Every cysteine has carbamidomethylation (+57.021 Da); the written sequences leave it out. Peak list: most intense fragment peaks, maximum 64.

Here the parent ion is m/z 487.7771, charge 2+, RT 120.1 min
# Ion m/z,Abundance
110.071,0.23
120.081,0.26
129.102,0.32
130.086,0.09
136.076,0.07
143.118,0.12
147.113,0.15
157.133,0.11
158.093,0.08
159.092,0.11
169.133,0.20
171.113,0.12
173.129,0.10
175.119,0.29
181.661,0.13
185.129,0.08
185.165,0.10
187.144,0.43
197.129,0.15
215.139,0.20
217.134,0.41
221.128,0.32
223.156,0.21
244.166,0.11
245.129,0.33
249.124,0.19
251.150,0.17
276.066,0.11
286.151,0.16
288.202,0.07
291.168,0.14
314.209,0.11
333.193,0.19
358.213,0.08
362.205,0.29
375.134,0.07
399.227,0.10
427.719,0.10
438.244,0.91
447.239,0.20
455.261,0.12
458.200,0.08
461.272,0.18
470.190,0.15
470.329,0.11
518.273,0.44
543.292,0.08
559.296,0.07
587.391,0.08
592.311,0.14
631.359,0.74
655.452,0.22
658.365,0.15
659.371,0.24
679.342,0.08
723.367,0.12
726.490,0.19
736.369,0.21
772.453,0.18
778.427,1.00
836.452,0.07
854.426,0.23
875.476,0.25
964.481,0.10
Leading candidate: VPFLANWK
Probability: 99%
Elemental formula: C49H71N11O10
Theoretical neutral mass: 973.5385 Da
Mass error: +1.1 ppm
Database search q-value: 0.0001
Species: Mycobacterium tuberculosis
Residues whose order the peaks leave open: none
Assignments: 778.43 = y6 | 438.24 = y7(2+) | 631.36 = y5 | 518.27 = y4 | 129.10 = y1-H2O | 120.08 = imm(F) | 875.48 = y7 | 169.13 = a2 | 447.24 = y3 | 333.19 = y2 | 197.13 = b2 | 147.11 = y1 | 159.09 = imm(W) | 130.09 = y1-NH3 | 358.21 = internal PFL | 543.29 = internal PFLAN
Likely also present: TIVALDLGSMVAGSK, 3+, precursor 487.94. Ions: 215.14 = b2 | 291.17 = y3 | 314.21 = b3 | 362.21 = y4 | 461.27 = y5 | 592.31 = y6 | 679.34 = y7 | 736.37 = y8 | 964.48 = y10

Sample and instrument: The sample was taken from Mycobacterium tuberculosis H37Rv. Protein digestion was performed with trypsin. The experiment used Orbitrap Eclipse as its mass spectrometer.